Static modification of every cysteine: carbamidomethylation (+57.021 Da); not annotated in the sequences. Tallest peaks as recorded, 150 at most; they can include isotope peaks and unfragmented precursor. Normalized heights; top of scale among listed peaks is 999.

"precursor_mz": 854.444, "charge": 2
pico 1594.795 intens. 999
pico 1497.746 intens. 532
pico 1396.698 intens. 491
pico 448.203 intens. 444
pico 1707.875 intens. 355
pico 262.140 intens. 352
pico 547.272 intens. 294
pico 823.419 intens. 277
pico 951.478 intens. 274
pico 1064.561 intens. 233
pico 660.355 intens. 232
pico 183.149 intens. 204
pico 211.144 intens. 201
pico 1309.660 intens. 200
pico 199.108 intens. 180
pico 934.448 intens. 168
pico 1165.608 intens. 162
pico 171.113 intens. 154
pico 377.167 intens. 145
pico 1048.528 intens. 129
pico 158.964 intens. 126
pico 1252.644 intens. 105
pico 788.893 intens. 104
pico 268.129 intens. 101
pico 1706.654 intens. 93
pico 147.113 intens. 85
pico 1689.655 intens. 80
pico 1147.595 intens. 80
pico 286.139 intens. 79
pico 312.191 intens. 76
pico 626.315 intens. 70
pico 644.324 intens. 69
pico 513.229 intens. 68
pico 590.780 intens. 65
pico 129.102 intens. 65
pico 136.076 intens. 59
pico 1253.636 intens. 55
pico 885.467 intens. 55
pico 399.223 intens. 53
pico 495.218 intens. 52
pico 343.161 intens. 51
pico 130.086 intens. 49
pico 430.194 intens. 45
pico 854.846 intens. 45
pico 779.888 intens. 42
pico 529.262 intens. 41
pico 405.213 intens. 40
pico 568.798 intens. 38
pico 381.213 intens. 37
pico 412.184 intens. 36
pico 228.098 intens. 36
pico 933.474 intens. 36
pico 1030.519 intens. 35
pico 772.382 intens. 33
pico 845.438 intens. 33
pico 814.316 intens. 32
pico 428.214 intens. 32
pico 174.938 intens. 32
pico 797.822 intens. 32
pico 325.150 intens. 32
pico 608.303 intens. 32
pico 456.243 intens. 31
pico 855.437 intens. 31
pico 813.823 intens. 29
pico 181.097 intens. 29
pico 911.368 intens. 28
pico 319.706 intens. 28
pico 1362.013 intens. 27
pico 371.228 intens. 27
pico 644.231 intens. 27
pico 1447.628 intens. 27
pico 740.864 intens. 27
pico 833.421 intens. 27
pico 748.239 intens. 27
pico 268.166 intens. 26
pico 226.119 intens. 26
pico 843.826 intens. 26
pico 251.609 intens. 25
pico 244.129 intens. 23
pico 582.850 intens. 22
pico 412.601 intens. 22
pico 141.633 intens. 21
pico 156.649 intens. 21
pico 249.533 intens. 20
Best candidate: IPTSGSTIQYLVADDK (prob. 0.99)
Theoretical neutral mass: 1706.8727 Da
Bond coverage: 15 of 15
Protein: Copper resistance protein CopC/CopD (NVIE_014310, A0A060HR63)
Location: 885-900
Taxon: Nitrososphaera viennensis
Observed mass: 1706.873 Da
Order not shown by the fragments: none
Explained peaks: 129.10 y1-H2O | 130.09 y1-NH3 | 136.08 Imm-Y | 147.11 y1 | 171.11 internal VA | 181.10 internal PT-H2O | 183.15 a2 | 199.11 internal PT | 211.14 b2 | 244.13 y2-H2O | 262.14 y2 | 268.13 internal PTS-H2O | 286.14 internal PTS | 312.19 b3 | 343.16 internal PTSG | 371.23 a4 | 377.17 y3 | 381.21 b4-H2O | 399.22 b4 | 405.21 internal IQY | 430.19 y4-H2O | 448.20 y4 | 456.24 b5 | 529.26 y5-H2O | 547.27 y5 | 626.32 b7-H2O | 644.32 b7 | 660.36 y6 | 740.86 y14-NH3++ | 788.89 y15-H2O++ | 823.42 y7 | 845.44 p-H2O++ | 885.47 b9 | 933.47 y8-H2O | 934.45 y8-NH3 | 951.48 y8 | 1030.52 b10-H2O | 1048.53 b10 | 1064.56 y9 | 1147.60 y10-H2O | 1165.61 y10 | 1252.64 y11 | 1309.66 y12 | 1396.70 y13 | 1497.75 y14 | 1594.80 y15 | 1707.88 p

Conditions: Material from Nitrososphaera viennensis EN76 was analysed. Sample details: strain: EN76; material: membrane fraction; medium: freshwater medium with ammonium chloride and pyruvate; setting: continuous bioreactor culture; extract: n-dodecyl-beta-D-maltoside solubilised membrane proteins, gel bands. Peptides were generated by digestion with trypsin. Run on Q Exactive HF. Fragment peaks have been charge-reduced to 1+ wherever their charge could be determined.